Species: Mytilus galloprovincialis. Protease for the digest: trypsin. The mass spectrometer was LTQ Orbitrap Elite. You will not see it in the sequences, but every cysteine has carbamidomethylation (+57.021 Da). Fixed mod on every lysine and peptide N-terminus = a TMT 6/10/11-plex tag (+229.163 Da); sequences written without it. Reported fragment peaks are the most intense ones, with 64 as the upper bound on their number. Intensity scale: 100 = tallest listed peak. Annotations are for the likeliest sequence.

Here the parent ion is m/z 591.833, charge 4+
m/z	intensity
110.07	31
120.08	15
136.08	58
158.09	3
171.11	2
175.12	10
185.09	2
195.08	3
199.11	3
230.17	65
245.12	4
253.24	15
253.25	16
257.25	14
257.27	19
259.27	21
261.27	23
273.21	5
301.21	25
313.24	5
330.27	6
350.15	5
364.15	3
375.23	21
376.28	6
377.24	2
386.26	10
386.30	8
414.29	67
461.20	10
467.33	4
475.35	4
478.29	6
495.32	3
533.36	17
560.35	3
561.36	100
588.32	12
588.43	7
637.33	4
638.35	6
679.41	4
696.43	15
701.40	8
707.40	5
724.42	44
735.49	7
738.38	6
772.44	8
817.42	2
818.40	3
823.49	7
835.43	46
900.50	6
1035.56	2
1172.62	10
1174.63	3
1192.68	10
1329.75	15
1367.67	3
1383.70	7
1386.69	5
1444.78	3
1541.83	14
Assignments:
110.07: immonium H
120.08: immonium F
136.08: immonium Y
158.09: y1-NH3
171.11: internal-PT-CO
175.12: y1
199.11: internal-PT
230.17: intact tag
245.12: y2-NH3
273.21: a1
301.21: b1
350.15: internal-PDH
364.15: internal-TFD
375.23: y3
386.30: a2
414.29: b2
461.20: internal-PTFD
467.33: internal-HK-CO
495.32: internal-HK
533.36: a3
561.36: b3
637.33: y5
696.43: a4
707.40: internal-PDHK
724.42: b4
738.38: y6
817.42: y7-H2O
818.40: y7-NH3
823.49: b5
835.43: y7
1035.56: b7
1192.68: y8
1329.75: y9
1444.78: y10
1541.83: y11
Possible peptides:
#1 ALFYVPDHKPTFDLSR (0.99)
Chemical formula: C106[13C]8H172N24[15N]2O28
Calculated mass: 2363.3043 Da
Bonds covered: 13 of 15
Precursor neutral mass: 2363.303 Da
Stretches of unproven order: F12-D13, L14-S15